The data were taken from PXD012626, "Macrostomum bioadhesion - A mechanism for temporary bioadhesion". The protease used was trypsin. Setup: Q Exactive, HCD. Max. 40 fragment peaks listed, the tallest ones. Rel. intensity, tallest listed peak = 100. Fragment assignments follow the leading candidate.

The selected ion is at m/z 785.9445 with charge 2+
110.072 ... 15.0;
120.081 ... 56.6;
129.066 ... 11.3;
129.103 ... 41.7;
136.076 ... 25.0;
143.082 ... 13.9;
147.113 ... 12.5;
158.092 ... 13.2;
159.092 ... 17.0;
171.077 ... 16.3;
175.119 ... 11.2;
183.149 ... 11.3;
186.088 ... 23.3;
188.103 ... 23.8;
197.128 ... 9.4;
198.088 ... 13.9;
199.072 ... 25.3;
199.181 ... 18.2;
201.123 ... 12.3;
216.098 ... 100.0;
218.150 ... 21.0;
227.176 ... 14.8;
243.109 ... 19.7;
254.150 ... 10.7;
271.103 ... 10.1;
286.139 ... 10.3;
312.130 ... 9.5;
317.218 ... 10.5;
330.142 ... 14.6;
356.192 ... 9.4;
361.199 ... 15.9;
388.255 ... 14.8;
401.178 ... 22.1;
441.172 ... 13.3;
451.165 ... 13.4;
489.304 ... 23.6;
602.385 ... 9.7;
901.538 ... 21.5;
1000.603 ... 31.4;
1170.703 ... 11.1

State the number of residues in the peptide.
Residue count: 16.

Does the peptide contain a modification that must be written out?
None.

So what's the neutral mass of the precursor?
The m/z less the proton mass (1.00728), all multiplied by 2, is 1569.874 Da.

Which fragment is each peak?
147.113  y1
218.150  y2
317.218  y3
388.255  y4
489.304  y5
602.385  y6
901.538  y9
1000.603  y10
1170.703  y12
216.098  b2
330.142  b3
401.178  b4
129.103  y1-H2O
201.123  y2-NH3
198.088  b2-H2O
199.072  b2-NH3
312.130  b3-H2O
441.172  b5-NH3
188.103  a2
129.066  int AG
158.092  int NA-CO
186.088  int NA
199.181  int LI-CO
227.176  int LI
243.109  int NAG
286.139  int VAD
356.192  int NAGI

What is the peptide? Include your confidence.
NTNAGIVADLITAVAK - 99%

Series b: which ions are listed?
b2, b3 and b4.

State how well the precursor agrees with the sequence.
Expected m/z 785.9436; deviation +1.2 ppm.